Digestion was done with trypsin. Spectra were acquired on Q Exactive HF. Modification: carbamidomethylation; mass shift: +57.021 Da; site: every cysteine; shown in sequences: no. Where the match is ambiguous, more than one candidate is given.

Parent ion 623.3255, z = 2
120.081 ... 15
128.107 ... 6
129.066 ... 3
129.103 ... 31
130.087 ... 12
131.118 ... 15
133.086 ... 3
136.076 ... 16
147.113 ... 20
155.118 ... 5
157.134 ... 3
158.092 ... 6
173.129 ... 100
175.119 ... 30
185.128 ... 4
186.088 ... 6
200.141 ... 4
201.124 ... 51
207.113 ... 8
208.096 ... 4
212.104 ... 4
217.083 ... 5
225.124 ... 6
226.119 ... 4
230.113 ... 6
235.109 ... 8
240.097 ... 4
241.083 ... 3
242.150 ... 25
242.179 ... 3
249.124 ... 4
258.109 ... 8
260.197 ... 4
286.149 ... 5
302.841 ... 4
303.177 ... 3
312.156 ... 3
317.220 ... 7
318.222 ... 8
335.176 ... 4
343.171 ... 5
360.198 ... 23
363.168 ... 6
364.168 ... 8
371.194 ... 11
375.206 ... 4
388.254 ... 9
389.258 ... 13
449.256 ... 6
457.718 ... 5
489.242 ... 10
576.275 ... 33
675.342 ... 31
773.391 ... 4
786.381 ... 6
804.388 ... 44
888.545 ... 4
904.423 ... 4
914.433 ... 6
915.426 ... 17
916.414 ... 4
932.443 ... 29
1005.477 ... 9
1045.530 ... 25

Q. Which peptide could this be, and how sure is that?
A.
- TVIQEVSEGQR | very strong

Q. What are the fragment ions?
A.
ion	m/z
y1-NH3	158.092
a2	173.129
y1	175.119
int(GQ)	186.088
b2	201.124
int(SE)	217.083
int(QE-CO)	230.113
int(QE-H2O)	240.097
int(IQ)	242.150
int(QE)	258.109
y2-NH3	286.149
y2	303.177
y3-NH3	343.171
y3	360.198
int(IQE)	371.194
y8-H2O 2+	457.718
y4	489.242
y5	576.275
y6	675.342
y7-H2O	786.381
y7	804.388
y8-H2O	914.433
y8-NH3	915.426
y8	932.443
y9	1045.530